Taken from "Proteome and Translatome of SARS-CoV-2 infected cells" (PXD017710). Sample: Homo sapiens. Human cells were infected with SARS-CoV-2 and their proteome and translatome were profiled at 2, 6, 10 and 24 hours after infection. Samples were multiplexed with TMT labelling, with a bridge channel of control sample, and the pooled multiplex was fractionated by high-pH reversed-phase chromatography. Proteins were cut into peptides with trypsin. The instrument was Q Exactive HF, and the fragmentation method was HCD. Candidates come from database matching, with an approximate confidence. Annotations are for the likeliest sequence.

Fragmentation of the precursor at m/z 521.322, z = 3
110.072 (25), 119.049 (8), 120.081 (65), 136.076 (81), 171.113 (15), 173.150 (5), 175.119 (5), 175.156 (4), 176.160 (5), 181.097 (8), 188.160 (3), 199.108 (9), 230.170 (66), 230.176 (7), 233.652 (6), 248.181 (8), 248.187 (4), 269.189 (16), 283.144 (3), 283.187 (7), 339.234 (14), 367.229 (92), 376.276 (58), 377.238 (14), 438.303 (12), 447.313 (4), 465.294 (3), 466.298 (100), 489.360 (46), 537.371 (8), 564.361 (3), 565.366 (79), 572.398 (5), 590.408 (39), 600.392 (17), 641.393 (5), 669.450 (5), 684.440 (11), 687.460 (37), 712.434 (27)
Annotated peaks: y1 +K(tmt) 376.28; y2 +L 489.36; y3 +T 590.41; y4 +P 687.46; b1 +(tmt)-H 367.23; b2 +V 466.30; b2++ 233.65; b3 +V 565.37; b3++ 283.19; b4 +F 712.43; y3-H2O 572.40; y4-H2O 669.45; a1 339.23; a2 438.30; a3 537.37; a4 684.44; PT-CO internal 171.11; PT-H2O internal 181.10; PT internal 199.11; imm. H 110.07; imm. F 120.08; imm. Y 136.08; intact tag 230.17
Likeliest peptide: (tmt)-HVVFYPTLK(tmt)
How sure: confident
Molecular formula: C71[13C]8H122N14[15N]2O16 | Theoretical neutral mass: 1560.9434 Da | Intensity explained: 88% | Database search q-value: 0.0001 | Source protein: Chitinase domain-containing protein 1 (CHID1, Q9BWS9) | Location: 353-361 | Organism: Homo sapiens | Measured neutral mass: 1560.944 Da